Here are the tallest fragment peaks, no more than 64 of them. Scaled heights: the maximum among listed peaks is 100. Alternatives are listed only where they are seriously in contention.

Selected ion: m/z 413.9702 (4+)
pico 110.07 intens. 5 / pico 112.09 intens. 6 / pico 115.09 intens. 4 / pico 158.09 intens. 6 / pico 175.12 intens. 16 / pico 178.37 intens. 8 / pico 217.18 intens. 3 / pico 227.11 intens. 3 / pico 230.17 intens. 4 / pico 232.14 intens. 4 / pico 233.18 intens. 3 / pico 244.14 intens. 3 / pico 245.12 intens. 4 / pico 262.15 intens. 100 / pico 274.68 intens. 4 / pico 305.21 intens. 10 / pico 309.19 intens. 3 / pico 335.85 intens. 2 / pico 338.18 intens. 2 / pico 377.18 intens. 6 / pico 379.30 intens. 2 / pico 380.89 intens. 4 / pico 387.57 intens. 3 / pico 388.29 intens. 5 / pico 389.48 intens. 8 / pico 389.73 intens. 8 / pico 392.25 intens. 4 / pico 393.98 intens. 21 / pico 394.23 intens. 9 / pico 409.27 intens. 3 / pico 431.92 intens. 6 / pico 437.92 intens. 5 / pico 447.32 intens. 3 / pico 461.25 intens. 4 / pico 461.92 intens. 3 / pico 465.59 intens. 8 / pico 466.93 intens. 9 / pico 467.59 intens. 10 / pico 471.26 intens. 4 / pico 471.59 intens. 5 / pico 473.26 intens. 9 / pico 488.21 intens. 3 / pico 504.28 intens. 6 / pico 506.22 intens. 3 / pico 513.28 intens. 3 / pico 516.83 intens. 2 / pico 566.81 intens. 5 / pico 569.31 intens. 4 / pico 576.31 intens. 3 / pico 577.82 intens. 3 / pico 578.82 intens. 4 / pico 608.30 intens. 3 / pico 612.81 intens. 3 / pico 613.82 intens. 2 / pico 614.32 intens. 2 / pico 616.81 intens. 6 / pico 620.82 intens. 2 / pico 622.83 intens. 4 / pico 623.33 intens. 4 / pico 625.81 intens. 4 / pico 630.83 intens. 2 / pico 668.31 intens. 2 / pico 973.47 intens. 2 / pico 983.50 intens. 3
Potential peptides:
  [TMTpro]-SRS[Phospho]K[TMTpro]EDSR, 95%
Formula: C52[13C]14H116N17[15N]4O25P
Protein: Transformer-2 protein homolog beta (Tra2b, P62996)
Position in protein: 37-44
Organism: Mus musculus
Precursor neutral mass: 1651.852 Da
Fragment assignments: immonium R-NH3 112.09, y1-NH3 158.09, y1 175.12, y2-H2O 244.14, y2-NH3 245.12, y2 262.15, b2²⁺ 274.68, intact tag 305.21, b3-H3PO4²⁺ 309.19, y3 377.18, precursor-H3PO4⁴⁺ 389.48, precursor-H3PO4⁴⁺ isotope 389.73, b1 392.25, y5-NH3²⁺ 461.25, y4-H2O 488.21, y6-H3PO4²⁺ 504.28, y4 506.22

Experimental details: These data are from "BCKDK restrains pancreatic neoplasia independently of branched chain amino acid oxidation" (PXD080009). The sample analysed here came from Mus musculus. Sample conditions: material: pancreas tissue; extract: phosphopeptide enrichment (Fe-NTA). The protein sample was treated with trypsin for digestion. Instrument = Orbitrap Fusion Lumos; fragmentation = HCD.